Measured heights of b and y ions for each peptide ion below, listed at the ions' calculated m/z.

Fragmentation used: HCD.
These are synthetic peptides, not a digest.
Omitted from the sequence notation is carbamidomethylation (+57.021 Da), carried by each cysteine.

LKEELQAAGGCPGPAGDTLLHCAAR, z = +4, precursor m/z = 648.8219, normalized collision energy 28
718.359(100) = y14²⁺
479.242(47) = y14³⁺
641.322(28) = y12²⁺
669.833(19) = y13²⁺
427.884(10) = y12³⁺
1157.562(8) = b11
855.396(8) = y17²⁺
883.488(6) = b8
557.277(6) = y10²⁺
997.531(5) = b10
614.283(5) = y5
812.451(5) = b7
741.414(5) = b6
532.585(4) = y15³⁺
592.796(4) = y11²⁺
727.367(3) = y6
798.375(3) = y15²⁺
579.285(3) = b11²⁺
941.499(3) = y8
613.356(3) = b5
477.224(3) = y4
500.271(3) = b4
890.914(3) = y18²⁺
499.269(2) = b10²⁺
471.253(2) = y8²⁺
406.729(2) = b7²⁺
826.885(2) = y16²⁺
940.510(2) = b9
175.119(2) = y1
926.433(2) = y19²⁺
442.248(2) = b8²⁺
371.211(2) = b6²⁺
470.759(2) = b9²⁺
242.186(2) = b2
1113.547(2) = y10
840.451(1) = y7
656.322(1) = b13²⁺
1056.526(1) = y9
307.645(1) = y5²⁺
1311.636(1) = b13
364.187(1) = y6²⁺
317.193(1) = y3
446.891(1) = y13³⁺
594.279(1) = y18³⁺
246.156(1) = y2
1184.584(1) = y11
1281.637(1) = y12
528.766(1) = y9²⁺
617.958(1) = y19³⁺

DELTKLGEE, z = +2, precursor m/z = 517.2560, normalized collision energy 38
245.077(100) = b2
676.351(54) = y6
575.304(39) = y5
148.060(32) = y1
789.435(24) = y7
447.209(18) = y4
334.124(7) = y3
358.161(6) = b3
277.103(5) = y2
459.209(4) = b4
700.388(2) = b6
757.409(1) = b7
395.221(1) = y7²⁺

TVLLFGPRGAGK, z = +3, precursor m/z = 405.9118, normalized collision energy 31
789.437(100) = y8
642.368(58) = y7
395.222(49) = y8²⁺
201.123(36) = b2
451.764(35) = y9²⁺
508.306(31) = y10²⁺
902.521(16) = y9
585.347(13) = y6
204.134(12) = y2
147.113(12) = y1
321.688(11) = y7²⁺
314.207(4) = b3
293.177(3) = y6²⁺
332.193(2) = y4
488.294(2) = y5
275.171(1) = y3

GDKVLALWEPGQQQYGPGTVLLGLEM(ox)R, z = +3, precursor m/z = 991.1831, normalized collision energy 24
980.501(100) = y18²⁺
1012.546(43) = b9
621.302(41) = y5
883.504(29) = b8
1258.682(27) = y12
847.471(26) = y7
697.424(23) = b7
601.334(22) = y11²⁺
1201.661(20) = y11
1045.023(20) = y19²⁺
734.387(18) = y6
629.845(17) = y12²⁺
584.340(14) = b6
513.303(13) = b5
1421.746(11) = y13
857.433(11) = b15²⁺
775.902(11) = b14²⁺
451.197(10) = y3
946.539(10) = y8
711.872(10) = b13²⁺
885.944(9) = b16²⁺
1422.738(9) = b13
1138.062(8) = y20²⁺
400.219(7) = b4
1294.679(6) = b12
1119.581(6) = b21²⁺
1063.039(5) = b20²⁺
322.154(5) = y2
1047.587(5) = y9
839.435(5) = y15²⁺
1166.620(5) = b11
1550.796(5) = b14
1176.123(4) = b22²⁺
1549.804(4) = y14
775.406(4) = y14²⁺
175.119(4) = y1
1770.881(3) = b16
1713.859(3) = b15
564.281(3) = y4
962.981(3) = b18²⁺

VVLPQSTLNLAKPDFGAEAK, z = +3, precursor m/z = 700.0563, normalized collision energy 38
199.144(100) = b2
834.399(67) = y8
622.320(28) = y6
218.150(22) = y2
1033.531(14) = y10
962.494(14) = y9
147.113(13) = y1
475.251(11) = y5
781.415(9) = y15²⁺
893.970(9) = y17²⁺
737.346(8) = y7
1260.658(7) = y12
1146.615(6) = y11
417.703(6) = y8²⁺
312.228(6) = b3
347.193(5) = y3
1561.822(3) = y15
418.230(3) = y4
1373.742(3) = y13
630.833(3) = y12²⁺
845.444(3) = y16²⁺
481.751(2) = y9²⁺
1474.790(2) = y14
369.177(1) = y7²⁺
517.269(1) = y10²⁺
737.899(1) = y14²⁺